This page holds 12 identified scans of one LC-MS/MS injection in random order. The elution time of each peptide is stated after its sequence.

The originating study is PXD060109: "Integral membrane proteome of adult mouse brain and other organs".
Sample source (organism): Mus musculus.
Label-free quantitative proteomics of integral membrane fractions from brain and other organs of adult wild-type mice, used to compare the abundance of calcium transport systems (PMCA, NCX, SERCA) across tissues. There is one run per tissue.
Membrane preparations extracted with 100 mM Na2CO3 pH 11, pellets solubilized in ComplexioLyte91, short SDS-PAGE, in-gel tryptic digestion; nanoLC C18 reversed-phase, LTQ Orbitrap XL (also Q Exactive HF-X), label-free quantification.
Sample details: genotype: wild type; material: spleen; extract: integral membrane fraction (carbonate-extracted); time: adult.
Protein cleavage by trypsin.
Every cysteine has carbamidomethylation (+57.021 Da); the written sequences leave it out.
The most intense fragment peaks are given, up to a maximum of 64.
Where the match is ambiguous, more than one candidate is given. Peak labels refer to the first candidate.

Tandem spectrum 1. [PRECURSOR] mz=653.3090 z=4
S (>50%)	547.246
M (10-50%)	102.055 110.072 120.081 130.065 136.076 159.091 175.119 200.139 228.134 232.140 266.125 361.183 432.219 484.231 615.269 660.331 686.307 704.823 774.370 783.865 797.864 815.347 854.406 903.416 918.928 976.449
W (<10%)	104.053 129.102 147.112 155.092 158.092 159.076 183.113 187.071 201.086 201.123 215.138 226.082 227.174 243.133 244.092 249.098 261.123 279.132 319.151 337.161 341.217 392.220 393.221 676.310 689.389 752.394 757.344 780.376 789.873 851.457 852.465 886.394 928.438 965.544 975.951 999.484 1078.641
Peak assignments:
* 175.119 = y1 +R
* 232.140 = y2 +G
* 361.183 = y3 +E
* 432.219 = y4 +A
* 547.246 = y5 +D
* 660.331 = y6 +I
* 774.370 = y7 +N
* 903.416 = y8 +E
* 266.125 = b2 +HQ
* 337.161 = b3 +A
* 484.231 = b4 +F
* 615.269 = b5 +M
* 686.307 = b6 +A
* 815.347 = b7 +E
* 928.438 = b8 +L
* 676.310 = b12 2+
* 704.823 = b13 2+ +G
* 797.864 = b14 2+ +W
* 854.406 = b15 2+ +L
* 918.928 = b16 2+ +E
* 975.951 = b17 2+ +N
* 158.092 = y1-NH3
* 757.344 = y7-NH3
* 886.394 = y8-NH3
* 249.098 = b2-NH3
* 319.151 = b3-H2O
* 159.076 = int. AS
* 187.071 = int. DA
* 200.139 = int. NI-CO
* 201.086 = int. AE
* 215.138 = int. EL-CO
* 226.082 = int. EN-H2O
* 228.134 = int. NI
* 243.133 = int. EL
* 244.092 = int. EN
* 102.055 = imm E
* 104.053 = imm M
* 110.072 = imm H
* 120.081 = imm F
* 159.091 = imm W
* 976.449 = b17 2+ isotope
Leading candidate: HQAFMAELASHQGWLENIDAEGR
Confidence: 99%
Competing matches: none found
RT (min): 118.7

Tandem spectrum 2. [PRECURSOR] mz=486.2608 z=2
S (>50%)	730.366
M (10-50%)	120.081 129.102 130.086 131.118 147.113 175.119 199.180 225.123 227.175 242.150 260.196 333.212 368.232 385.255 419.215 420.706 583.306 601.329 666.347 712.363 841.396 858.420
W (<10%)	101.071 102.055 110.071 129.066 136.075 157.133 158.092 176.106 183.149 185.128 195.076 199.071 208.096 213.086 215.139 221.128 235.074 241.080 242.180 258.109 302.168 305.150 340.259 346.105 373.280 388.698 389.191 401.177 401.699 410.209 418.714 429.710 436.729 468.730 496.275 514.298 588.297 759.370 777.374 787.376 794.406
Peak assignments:
* 175.119 = y1 +R
* 385.255 = y3 +PI
* 514.298 = y4 +E
* 601.329 = y5 +S
* 730.366 = y6 +E
* 242.150 = b2 +LQ
* 158.092 = y1-NH3
* 368.232 = y3-NH3
* 712.363 = y6-H2O
* 841.396 = y7-NH3
* 225.123 = b2-NH3
* 258.109 = int. QE
* 101.071 = imm Q
* 102.055 = imm E
Leading candidate: LQESEPIR
Confidence: 99%
Competing matches: none found
RT (min): 40.0

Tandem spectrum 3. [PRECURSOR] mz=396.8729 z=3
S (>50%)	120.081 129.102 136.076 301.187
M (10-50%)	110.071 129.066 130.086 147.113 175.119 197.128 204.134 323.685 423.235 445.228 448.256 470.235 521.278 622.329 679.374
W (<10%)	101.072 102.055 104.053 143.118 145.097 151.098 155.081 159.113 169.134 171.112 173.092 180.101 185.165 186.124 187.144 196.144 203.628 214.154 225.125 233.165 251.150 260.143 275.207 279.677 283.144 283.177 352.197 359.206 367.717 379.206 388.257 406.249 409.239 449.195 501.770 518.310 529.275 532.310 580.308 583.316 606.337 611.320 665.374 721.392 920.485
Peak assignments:
* 147.113 = y1 +K
* 204.134 = y2 +G
* 301.187 = y3 +P
* 151.098 = y3 2+
* 448.256 = y4 +F
* 611.320 = y5 +Y
* 521.278 = y9 2+
* 129.102 = y1-H2O
* 130.086 = y1-NH3
* 186.124 = y2-H2O
* 283.177 = y3-H2O
* 120.081 = imm F
* 136.076 = imm Y
Leading candidate: FKNSTYFPGK
Confidence: 99%
Competing matches: none found
RT (min): 54.1

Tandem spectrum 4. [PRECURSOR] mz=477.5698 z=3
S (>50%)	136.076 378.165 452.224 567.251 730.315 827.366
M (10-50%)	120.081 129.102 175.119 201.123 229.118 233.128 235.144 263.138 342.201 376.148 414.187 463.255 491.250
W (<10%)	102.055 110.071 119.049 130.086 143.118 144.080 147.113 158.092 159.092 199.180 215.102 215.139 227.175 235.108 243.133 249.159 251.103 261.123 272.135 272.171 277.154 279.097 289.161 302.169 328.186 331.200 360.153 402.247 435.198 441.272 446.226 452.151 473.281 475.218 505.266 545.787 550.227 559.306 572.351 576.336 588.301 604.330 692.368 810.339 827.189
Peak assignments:
* 175.119 = y1 +R
* 289.161 = y2 +N
* 452.224 = y3 +Y
* 567.251 = y4 +D
* 730.315 = y5 +Y
* 827.366 = y6 +P
* 414.187 = y6 2+
* 263.138 = b2 +YV
* 378.165 = b3 +D
* 491.250 = b4 +I
* 604.330 = b5 +L
* 158.092 = y1-NH3
* 272.135 = y2-NH3
* 435.198 = y3-NH3
* 550.227 = y4-NH3
* 810.339 = y6-NH3
* 360.153 = b3-H2O
* 235.144 = a2
* 463.255 = a4
* 576.336 = a5
* 199.180 = int. IL-CO
* 201.123 = int. DI-CO
* 215.102 = int. VD
* 227.175 = int. IL
* 229.118 = int. DI
* 233.128 = int. PY-CO
* 251.103 = int. YD-CO
* 261.123 = int. PY
* 279.097 = int. YD
* 328.186 = int. VDI
* 342.201 = int. DIL
* 376.148 = int. PYD
* 441.272 = int. VDIL
* 136.076 = imm Y
Leading candidate: YVDILPYDYNR
Confidence: 99%
Competing matches: none found
RT (min): 103.2

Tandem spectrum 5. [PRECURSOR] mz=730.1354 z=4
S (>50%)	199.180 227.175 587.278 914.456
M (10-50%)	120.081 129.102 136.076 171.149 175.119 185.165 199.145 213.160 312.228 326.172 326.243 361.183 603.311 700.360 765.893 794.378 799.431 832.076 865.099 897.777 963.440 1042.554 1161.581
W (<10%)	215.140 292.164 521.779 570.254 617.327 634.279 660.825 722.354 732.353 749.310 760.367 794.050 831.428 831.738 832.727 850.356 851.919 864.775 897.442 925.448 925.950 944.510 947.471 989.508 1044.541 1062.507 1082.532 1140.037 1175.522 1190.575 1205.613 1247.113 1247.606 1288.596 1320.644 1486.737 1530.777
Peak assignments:
* 175.119 = y1 +R
* 361.183 = y3 +AD
* 587.278 = y5 +PE
* 700.360 = y6 +I
* 799.431 = y7 +V
* 914.456 = y8 +D
* 1042.554 = y9 +K
* 521.779 = y9 2+
* 1205.613 = y10 +Y
* 603.311 = y10 2+
* 1320.644 = y11 +D
* 660.825 = y11 2+
* 1530.777 = y13 +PL
* 765.893 = y13 2+
* 851.919 = y15 2+ +GD
* 925.448 = y16 2+ +F
* 989.508 = y17 2+ +K
* 1082.532 = y19 2+ +GE
* 1140.037 = y20 2+ +D
* 760.367 = y20 3+
* 1190.575 = y21 2+ +T
* 794.050 = y21 3+
* 1247.113 = y22 2+ +I
* 831.738 = y22 3+
* 864.775 = y23 3+ +V
* 897.777 = y24 3+ +V
* 227.175 = b2 +IL
* 326.243 = b3 +V
* 570.254 = y5-NH3
* 897.442 = y8-NH3
* 199.180 = a2
* 171.149 = int. VV-CO
* 185.165 = int. LV-CO
* 199.145 = int. VV
* 213.160 = int. LV
* 215.140 = int. IT
* 292.164 = int. YK
* 312.228 = int. LVV
* 326.172 = int. DPL
* 617.327 = int. PLDYK
* 732.353 = int. PLDYKD
* 120.081 = imm F
* 136.076 = imm Y
* 794.378 = y21 3+ isotope
* 832.076 = y22 3+ isotope
* 925.950 = y16 2+ isotope
* 1247.606 = y22 2+ isotope
Leading candidate: ILVVITDGEKFGDPLDYKDVIPEADR
Confidence: 99%
Competing matches: none found
RT (min): 129.2

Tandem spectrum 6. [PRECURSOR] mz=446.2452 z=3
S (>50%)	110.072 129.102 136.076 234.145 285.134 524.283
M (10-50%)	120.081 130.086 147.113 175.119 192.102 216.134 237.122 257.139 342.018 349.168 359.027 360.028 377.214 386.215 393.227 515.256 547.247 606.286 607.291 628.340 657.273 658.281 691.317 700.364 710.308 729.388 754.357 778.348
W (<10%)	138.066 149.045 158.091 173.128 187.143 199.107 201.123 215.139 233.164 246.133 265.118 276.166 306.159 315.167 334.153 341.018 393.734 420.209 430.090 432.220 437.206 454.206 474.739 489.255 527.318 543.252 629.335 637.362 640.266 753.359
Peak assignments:
* 175.119 = y1 +R
* 276.166 = y2 +T
* 377.214 = y3 +T
* 524.283 = y4 +F
* 637.362 = y5 +L
* 315.167 = b6 2+
* 700.364 = b7 +A
* 158.091 = y1-NH3
* 306.159 = b6-H2O 2+
* 120.081 = imm F
Leading candidate: AKKGEDALFTTR
Confidence: 99%
Competing matches: none found
Another precursor seems to contribute: HFWADSK, charge 2, m/z 445.71; its peaks: y1 147.113, y2 234.145, b2 285.134, y4 420.209, y5 606.286, b5 657.273, y6 753.359
RT (min): 45.1

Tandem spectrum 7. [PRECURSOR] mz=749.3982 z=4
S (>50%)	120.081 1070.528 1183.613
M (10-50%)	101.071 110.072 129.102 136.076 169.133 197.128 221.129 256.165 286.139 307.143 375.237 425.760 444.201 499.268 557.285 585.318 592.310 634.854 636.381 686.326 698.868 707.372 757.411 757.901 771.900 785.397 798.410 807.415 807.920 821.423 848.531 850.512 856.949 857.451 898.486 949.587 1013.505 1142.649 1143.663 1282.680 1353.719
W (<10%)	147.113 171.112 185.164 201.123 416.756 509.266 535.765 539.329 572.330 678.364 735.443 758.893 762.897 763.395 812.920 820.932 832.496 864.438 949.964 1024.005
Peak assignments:
* 147.113 = y1 +K
* 307.143 = y2 +C
* 444.201 = y3 +H
* 557.285 = y4 +L
* 686.326 = y5 +E
* 785.397 = y6 +V
* 898.486 = y7 +L
* 1013.505 = y8 +D
* 1070.528 = y9 +G
* 535.765 = y9 2+
* 1183.613 = y10 +L
* 592.310 = y10 2+
* 1282.680 = y11 +V
* 1353.719 = y12 +A
* 949.964 = y18 2+
* 197.128 = b2 +VP
* 539.329 = b5 +VSR
* 636.381 = b6 +P
* 735.443 = b7 +V
* 848.531 = b8 +L
* 949.587 = b9 +T
* 634.854 = b12 2+ +FGD
* 678.364 = b13 2+ +S
* 757.411 = b15 2+ +GT
* 821.423 = b16 2+ +Q
* 856.949 = b17 2+ +A
* 129.102 = y1-H2O
* 812.920 = b16-NH3 2+
* 169.133 = a2
* 171.112 = int. AV
* 286.139 = int. LGD
* 101.071 = imm Q
* 110.072 = imm H
* 120.081 = imm F
* 857.451 = b17 2+ isotope
Leading candidate: VPVSRPVLTFGDSGTQAVLGDLVELHCK
Confidence: 99%
Competing matches: none found
RT (min): 131.2

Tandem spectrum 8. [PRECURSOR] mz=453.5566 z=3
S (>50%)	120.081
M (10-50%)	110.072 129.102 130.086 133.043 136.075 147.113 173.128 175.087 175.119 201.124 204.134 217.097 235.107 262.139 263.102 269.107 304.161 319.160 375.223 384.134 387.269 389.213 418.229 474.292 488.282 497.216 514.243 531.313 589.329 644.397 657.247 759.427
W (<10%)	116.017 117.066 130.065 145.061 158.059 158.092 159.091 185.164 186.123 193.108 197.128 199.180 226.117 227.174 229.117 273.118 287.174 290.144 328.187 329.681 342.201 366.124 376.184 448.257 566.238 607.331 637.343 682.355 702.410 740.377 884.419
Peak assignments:
* 175.119 = y1 +R
* 290.144 = y2 +D
* 389.213 = y3 +V
* 488.282 = y4 +V
* 589.329 = y5 +T
* 702.410 = y6 +L
* 269.107 = b2 +HM
* 384.134 = b3 +D
* 497.216 = b4 +L
* 657.247 = b5 +C
* 158.092 = y1-NH3
* 273.118 = y2-NH3
* 366.124 = b3-H2O
* 110.072 = imm H
* 133.043 = imm C(cam)
Leading candidate: HMDLCLTVVDR
Confidence: 99%
Competing matches: none found
RT (min): 87.2

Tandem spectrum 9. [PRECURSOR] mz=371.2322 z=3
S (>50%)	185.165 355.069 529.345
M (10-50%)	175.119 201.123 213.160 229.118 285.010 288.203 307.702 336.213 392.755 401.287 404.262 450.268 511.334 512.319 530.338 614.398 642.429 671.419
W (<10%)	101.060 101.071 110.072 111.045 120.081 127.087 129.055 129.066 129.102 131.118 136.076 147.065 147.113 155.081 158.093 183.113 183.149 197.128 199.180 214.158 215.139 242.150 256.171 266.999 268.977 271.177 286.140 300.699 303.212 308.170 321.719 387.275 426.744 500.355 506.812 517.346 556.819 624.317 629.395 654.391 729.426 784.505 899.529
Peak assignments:
* 175.119 = y1 +R
* 303.212 = y2 +K
* 404.262 = y3 +T
* 517.346 = y4 +I
* 614.398 = y5 +P
* 307.702 = y5 2+
* 671.419 = y6 +G
* 336.213 = y6 2+
* 784.505 = y7 +L
* 392.755 = y7 2+
* 899.529 = y8 +D
* 450.268 = y8 2+
* 506.812 = y9 2+ +L
* 213.160 = b2 +VL
* 158.093 = y1-NH3
* 654.391 = y6-NH3
* 185.165 = a2
* 286.140 = int. DLG
Leading candidate: VLDLGPITKR
Confidence: 99%
Competing matches: none found
RT (min): 76.1

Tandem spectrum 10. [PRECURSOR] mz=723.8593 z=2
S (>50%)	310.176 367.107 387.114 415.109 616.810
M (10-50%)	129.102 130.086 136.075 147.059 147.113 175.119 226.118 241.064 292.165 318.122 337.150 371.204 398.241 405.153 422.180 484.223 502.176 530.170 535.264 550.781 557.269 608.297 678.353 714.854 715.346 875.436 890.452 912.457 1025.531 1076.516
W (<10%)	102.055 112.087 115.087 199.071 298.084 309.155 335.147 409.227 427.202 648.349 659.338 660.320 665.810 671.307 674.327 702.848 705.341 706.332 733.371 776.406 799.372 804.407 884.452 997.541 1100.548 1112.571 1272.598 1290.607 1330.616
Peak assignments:
* 175.119 = y1 +R
* 335.147 = y2 +C
* 422.180 = y3 +S
* 535.264 = y4 +L
* 648.349 = y5 +I
* 776.406 = y6 +Q
* 890.452 = y7 +N
* 1076.516 = y9 +GE
* 616.810 = y10 2+ +R
* 674.327 = y11 2+ +D
* 371.204 = b3 +VDR
* 557.269 = b5 +GE
* 671.307 = b6 +N
* 799.372 = b7 +Q
* 912.457 = b8 +I
* 1025.531 = b9 +L
* 1112.571 = b10 +S
* 1272.598 = b11 +C
* 318.122 = y2-NH3
* 405.153 = y3-NH3
* 608.297 = y10-NH3 2+
* 1330.616 = y11-NH3
* 665.810 = y11-NH3 2+
* 884.452 = a8
* 997.541 = a9
* 714.854 = precursor-H2O 2+
* 715.346 = precursor-NH3 2+
* 102.055 = imm E
* 112.087 = imm R-NH3
Leading candidate: VDRGENQILSCR
Confidence: 99%
Competing matches: none found
RT (min): 49.5

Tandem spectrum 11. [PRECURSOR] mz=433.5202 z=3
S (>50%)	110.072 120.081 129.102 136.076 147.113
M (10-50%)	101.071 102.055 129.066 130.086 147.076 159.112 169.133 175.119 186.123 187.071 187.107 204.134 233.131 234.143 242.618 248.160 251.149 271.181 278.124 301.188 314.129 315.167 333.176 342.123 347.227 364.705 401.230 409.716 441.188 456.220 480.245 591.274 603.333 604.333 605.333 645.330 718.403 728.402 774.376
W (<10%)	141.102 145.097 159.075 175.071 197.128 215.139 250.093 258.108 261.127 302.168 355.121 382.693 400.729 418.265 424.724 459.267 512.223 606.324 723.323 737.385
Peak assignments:
* 147.113 = y1 +K
* 204.134 = y2 +G
* 333.176 = y3 +E
* 480.245 = y4 +F
* 723.323 = y6 +DQ
* 342.123 = b3 +M[Oxidation]GH
* 129.102 = y1-H2O
* 130.086 = y1-NH3
* 186.123 = y2-H2O
* 187.107 = y2-NH3
* 315.167 = y3-H2O
* 591.274 = y5-NH3
* 278.124 = b3-CH4SO
* 441.188 = b4-CH4SO
* 512.223 = b5-CH4SO
* 314.129 = a3
* 101.071 = imm Q
* 102.055 = imm E
* 110.072 = imm H
* 120.081 = imm F
* 136.076 = imm Y
Leading candidate: M[Oxidation]GHYADQFEGK
Confidence: 99%
Competing matches: none found
RT (min): 43.9

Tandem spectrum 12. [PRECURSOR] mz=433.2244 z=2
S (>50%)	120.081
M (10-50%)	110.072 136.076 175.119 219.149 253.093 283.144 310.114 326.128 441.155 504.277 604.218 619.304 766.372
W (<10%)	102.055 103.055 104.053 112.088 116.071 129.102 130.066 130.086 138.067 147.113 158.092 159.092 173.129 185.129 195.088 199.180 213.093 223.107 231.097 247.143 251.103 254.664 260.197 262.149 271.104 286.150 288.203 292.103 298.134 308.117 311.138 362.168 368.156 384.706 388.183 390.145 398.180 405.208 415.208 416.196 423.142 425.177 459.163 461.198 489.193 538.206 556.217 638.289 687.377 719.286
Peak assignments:
* 175.119 = y1 +R
* 405.208 = y3 +TE
* 504.277 = y4 +V
* 619.304 = y5 +D
* 766.372 = y6 +F
* 247.143 = b2 +VF
* 362.168 = b3 +D
* 158.092 = y1-NH3
* 286.150 = y2-H2O
* 388.183 = y3-NH3
* 219.149 = a2
* 231.097 = int. TE
* 102.055 = imm E
* 112.088 = imm R-NH3
* 120.081 = imm F
Leading candidate: VFDVTER
Confidence: 99%
Competing matches: none found
RT (min): 56.2